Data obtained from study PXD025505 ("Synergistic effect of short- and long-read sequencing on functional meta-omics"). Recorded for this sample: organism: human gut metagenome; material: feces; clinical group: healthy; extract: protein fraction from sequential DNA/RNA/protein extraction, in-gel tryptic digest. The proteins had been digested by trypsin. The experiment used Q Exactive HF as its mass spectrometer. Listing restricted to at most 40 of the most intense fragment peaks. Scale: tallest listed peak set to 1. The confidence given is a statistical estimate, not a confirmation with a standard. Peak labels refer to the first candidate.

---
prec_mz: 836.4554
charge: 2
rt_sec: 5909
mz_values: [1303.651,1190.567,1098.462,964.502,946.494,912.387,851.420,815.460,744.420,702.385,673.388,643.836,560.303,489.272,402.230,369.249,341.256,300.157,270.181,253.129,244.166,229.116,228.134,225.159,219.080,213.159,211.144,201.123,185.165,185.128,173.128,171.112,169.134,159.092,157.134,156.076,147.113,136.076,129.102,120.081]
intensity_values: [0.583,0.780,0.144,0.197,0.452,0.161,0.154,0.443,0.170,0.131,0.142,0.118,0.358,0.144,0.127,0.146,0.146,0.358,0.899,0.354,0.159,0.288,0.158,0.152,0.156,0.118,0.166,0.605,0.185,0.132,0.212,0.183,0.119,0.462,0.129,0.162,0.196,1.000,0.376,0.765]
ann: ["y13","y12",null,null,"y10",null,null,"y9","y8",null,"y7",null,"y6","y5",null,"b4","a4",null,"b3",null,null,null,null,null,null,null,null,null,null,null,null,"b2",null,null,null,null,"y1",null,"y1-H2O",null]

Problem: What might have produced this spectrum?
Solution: LGVVLDEMAAIAGDAVK, 99%

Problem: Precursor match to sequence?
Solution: m/z (calc) = 836.4529; error = +3.0 ppm.

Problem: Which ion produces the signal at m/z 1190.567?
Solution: m/z 1190.567 corresponds to y12, i.e. the last 12 residues (DEMAAIAGDAVK), charge 1+.

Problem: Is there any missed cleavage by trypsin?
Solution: None.

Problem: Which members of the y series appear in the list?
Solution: y1, y5, y6, y7, y8, y9, y10, y12 and y13.